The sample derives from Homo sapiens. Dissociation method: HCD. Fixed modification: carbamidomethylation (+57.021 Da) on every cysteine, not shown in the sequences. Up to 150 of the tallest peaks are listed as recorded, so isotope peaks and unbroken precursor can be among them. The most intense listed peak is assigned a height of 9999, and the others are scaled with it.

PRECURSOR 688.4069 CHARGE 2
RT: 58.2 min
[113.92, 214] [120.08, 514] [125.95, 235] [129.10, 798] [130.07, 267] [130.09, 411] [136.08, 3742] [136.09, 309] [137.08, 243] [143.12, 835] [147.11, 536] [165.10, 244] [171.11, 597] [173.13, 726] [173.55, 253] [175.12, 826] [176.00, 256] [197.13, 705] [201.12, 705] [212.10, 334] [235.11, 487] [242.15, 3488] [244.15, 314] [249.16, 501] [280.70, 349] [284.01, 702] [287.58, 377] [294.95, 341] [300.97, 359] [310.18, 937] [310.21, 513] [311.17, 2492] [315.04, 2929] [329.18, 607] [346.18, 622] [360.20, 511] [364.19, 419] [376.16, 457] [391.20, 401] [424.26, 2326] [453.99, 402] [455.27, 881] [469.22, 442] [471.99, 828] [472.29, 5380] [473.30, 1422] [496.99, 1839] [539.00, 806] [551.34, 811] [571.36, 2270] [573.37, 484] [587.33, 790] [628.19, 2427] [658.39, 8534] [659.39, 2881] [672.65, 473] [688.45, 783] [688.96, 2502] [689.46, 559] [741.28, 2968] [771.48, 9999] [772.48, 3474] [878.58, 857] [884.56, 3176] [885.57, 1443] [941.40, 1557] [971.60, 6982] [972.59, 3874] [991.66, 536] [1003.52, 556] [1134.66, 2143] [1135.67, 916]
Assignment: GALYSILSVPSIR
Certainty: very strong, 99%
Modifications: none; Molecular formula: C63H106N16O18; Matched intensity: 63%; Precursor neutral mass: 1374.799 Da; Residues the ladder does not order: G1-L3, P10-I12
Matched peaks: 136.08 immonium Y | 137.08 immonium Y 13C | 173.13 SI-CO internal | 175.12 y1 | 197.13 VP internal | 201.12 SI internal | 242.15 b3 | 346.18 LYS-H2O internal | 364.19 LYS internal | 455.27 y4-NH3 | 472.29 y4 | 473.30 y4 13C | 571.36 y5 | 587.33 b6-H2O | 658.39 y6 | 659.39 y6 13C | 771.48 y7 | 772.48 y7 13C | 884.56 y8 | 885.57 y8 13C | 971.60 y9 | 972.59 y9 13C | 1134.66 y10 | 1135.67 y10 13C